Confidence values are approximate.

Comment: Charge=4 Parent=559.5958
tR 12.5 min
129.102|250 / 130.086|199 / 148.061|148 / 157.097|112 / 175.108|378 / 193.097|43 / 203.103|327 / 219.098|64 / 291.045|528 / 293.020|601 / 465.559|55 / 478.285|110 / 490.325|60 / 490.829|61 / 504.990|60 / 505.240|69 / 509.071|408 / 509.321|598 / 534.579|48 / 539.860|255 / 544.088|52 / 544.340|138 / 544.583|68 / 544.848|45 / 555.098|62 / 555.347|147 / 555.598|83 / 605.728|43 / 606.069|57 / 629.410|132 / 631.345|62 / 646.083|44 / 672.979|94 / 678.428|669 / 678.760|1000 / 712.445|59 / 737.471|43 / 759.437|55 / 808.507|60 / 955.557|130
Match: TTPAKGKKAAKVVPVKAKNVAE
Posterior probability: 90%
Modifications: none | Theoretical neutral mass: 2234.3474 Da | Precursor error: +3.0 ppm | Cleavages seen: 8 of 21 | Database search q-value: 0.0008 | Source protein: Nucleolin (NCL, P19338) | Organism: Homo sapiens | Neutral mass: 2234.354 Da
Assignments:
678.760  y20+++ iso1
678.428  y20+++
509.321  y20++++ iso1
509.071  y20++++
175.108  a2+
203.103  b2+
148.061  y1+
555.347  p-NH3++++
955.557  y9+
478.285  y9++
555.598  p-NH3++++ iso1
219.098  y2+
631.345  y6+
555.098  p-H2O++++
712.445  y14++
759.437  y7+
646.083  y19+++

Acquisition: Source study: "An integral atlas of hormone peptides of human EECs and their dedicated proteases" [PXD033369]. The sample was prepared from Homo sapiens. Sample conditions: genotype: CPE knockout. No protease digestion was performed before the peptides were measured. Acquired on Orbitrap Exploris 480.